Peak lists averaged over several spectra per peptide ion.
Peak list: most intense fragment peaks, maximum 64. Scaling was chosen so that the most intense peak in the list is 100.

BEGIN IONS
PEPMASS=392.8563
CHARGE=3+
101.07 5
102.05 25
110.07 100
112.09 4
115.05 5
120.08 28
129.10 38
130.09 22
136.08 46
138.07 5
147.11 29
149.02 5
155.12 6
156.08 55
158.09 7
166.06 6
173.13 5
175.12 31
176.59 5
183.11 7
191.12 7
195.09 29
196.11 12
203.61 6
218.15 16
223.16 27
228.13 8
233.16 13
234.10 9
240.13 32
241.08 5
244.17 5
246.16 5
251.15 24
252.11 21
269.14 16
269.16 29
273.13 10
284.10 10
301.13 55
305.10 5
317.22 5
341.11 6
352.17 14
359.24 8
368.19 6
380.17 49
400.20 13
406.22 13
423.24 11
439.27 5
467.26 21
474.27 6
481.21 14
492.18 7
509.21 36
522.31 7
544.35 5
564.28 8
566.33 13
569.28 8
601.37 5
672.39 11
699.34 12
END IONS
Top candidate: HGGQEVYHIH [99%]
PTMs: none
Molecular formula: C52H73N17O15
Matched intensity: 48%
Cleavages seen: 8 of 9
Protein match: Purine nucleoside phosphoramidase (hinT, P0ACE7)
Protein positions: 92-101
Residues the ladder does not order: H1-G2
Assignments:
ion	m/z
Imm-Q	101.07
Imm-E	102.05
Imm-H	110.07
Imm-Y	136.08
y1-H2O	138.07
y1	156.08
b2	195.09
y3 2+	203.61
b3-H2O	234.10
y2-H2O	251.15
b3	252.11
y2	269.16
a4	352.17
b4	380.17
internal-VYH	400.20
y3	406.22
a5	481.21
b5-NH3	492.18
b5	509.21
y4	569.28

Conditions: The analysed material came from Escherichia coli. Fragmentation by HCD.